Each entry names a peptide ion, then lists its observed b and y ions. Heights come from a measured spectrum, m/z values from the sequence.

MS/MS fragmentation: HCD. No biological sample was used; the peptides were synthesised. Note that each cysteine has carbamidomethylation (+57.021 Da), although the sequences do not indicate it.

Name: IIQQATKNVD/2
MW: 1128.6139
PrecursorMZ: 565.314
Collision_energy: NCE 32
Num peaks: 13
134.045 999 y1
227.175 604 b2
233.113 863 y2
355.234 197 b3
475.251 259 y4
498.795 62 b9^2+
576.299 284 y5
647.336 345 y6
775.394 197 y7
783.472 74 b7
897.515 210 b8
903.453 111 y8
1016.537 99 y9

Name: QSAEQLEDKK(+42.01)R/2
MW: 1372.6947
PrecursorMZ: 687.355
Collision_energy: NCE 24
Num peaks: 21
175.119 280 y1
216.098 280 b2
287.135 140 b3
345.224 260 y2
416.178 290 b4
473.319 999 y3
479.769 190 y7^2+
544.291 130 y8^2+
579.809 809 y9^2+
588.346 519 y4
623.325 609 y10^2+
657.320 70 b6
717.389 799 y5
786.363 60 b7
830.473 629 y6
901.390 490 b8
958.532 529 y7
1029.485 50 b9
1087.574 360 y8
1158.611 350 y9
1199.590 50 b10

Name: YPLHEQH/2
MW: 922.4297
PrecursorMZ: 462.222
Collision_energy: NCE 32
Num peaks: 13
156.077 789 y1
261.123 230 b2
275.622 270 y4^2+
284.135 200 y2
332.164 150 y5^2+
380.690 999 y6^2+
413.178 330 y3
511.266 40 b4
550.237 749 y4
640.309 60 b5
663.321 470 y5
760.374 300 y6
768.367 70 b6

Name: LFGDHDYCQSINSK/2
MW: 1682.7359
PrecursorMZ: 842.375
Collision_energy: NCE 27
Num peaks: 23
147.113 189 y1
234.145 513 y2
261.160 189 b2
348.188 702 y3
500.232 621 y8^2+
548.304 378 y5
570.267 378 b5
626.275 702 y10^2+
676.362 162 y6
685.294 459 b6
712.299 999 y12^2+
769.322 189 b13^2+
785.833 648 y13^2+
836.393 405 y7
848.357 297 b7
999.456 297 y8
1008.388 162 b8
1114.483 351 y9
1136.447 243 b9
1223.479 243 b10
1336.563 297 b11
1423.591 243 y12
1450.606 243 b12

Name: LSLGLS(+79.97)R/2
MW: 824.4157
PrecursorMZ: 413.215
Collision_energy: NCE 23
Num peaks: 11
175.119 40 y1
201.123 959 b2
313.157 460 y5^2+
314.207 30 b3
342.117 40 y2
356.673 70 y6^2+
371.229 20 b4
455.201 40 y3
512.223 579 y4
625.307 999 y5
712.339 949 y6

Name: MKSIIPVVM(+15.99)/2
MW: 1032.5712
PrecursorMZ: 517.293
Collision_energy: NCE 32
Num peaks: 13
166.053 999 y1
260.143 100 b2
265.122 709 y2
335.701 40 b6^2+
347.175 40 b3
364.190 40 y3
460.259 110 b4
461.243 649 y4
573.343 180 b5
574.327 70 y5
670.396 30 b6
769.464 140 b7
868.532 100 b8